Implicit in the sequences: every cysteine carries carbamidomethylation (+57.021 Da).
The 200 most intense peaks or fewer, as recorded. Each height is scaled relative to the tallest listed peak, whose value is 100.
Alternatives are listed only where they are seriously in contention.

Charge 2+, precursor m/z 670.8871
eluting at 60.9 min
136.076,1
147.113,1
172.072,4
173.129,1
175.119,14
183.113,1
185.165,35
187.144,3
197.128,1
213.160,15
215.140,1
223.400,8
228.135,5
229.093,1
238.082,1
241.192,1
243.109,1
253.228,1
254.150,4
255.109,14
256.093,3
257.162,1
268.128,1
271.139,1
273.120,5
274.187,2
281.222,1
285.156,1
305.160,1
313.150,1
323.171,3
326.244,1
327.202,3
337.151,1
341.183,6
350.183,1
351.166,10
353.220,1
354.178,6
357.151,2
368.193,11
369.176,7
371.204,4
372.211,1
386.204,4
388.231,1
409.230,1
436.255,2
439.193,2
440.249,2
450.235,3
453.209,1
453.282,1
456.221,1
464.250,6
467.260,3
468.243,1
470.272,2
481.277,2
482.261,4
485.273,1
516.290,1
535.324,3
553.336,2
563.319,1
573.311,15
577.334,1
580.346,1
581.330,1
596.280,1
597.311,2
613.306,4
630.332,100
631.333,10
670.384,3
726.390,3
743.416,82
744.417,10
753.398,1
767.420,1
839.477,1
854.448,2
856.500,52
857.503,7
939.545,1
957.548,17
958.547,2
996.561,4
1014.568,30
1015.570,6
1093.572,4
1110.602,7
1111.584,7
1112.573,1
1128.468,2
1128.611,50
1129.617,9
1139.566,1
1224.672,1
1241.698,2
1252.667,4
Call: VLNGTLLGGQNVR (99%)
Formula: C57H101N19O18
Mass error: +1.8 ppm
Cleavages seen: 12 of 12
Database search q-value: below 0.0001
Measured neutral mass: 1339.760 Da
Peak annotations: 175.119 y1; 274.187 y2; 388.231 y3; 516.290 y4; 573.311 y5; 630.332 y6; 743.416 y7; 856.500 y8; 957.548 y9; 1014.568 y10; 1128.611 y11; 1241.698 y12; 213.160 b2; 327.202 b3; 485.273 b5; 257.162 y2-NH3; 371.204 y3-NH3; 613.306 y6-NH3; 726.390 y7-NH3; 839.477 y8-NH3; 939.545 y9-H2O; 470.272 y9-H2O²⁺; 996.561 y10-H2O; 1110.602 y11-H2O; 1111.584 y11-NH3; 1224.672 y12-NH3; 467.260 b5-H2O; 468.243 b5-NH3; 580.346 b6-H2O; 581.330 b6-NH3; 185.165 a2; 172.072 internal NG; 187.144 internal TL-CO; 197.128 internal TL-H2O; 215.140 internal TL; 228.135 internal LN; 243.109 internal QN; 255.109 internal NGT-H2O; 273.120 internal NGT; 285.156 internal LNG; 357.151 internal GGQN; 386.204 internal LNGT; 372.211 y3-NH3 iso1; 631.333 y6 iso1; 744.417 y7 iso1; 857.503 y8 iso1; 958.547 y9 iso1; 1015.570 y10 iso1; 1129.617 y11 iso1

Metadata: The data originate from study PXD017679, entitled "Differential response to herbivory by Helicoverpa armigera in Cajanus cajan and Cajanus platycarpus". The sample material stems from Cajanus cajan. Experimental condition: material: leaf. Cleavage enzyme: trypsin. Analysis was carried out on Q Exactive HF.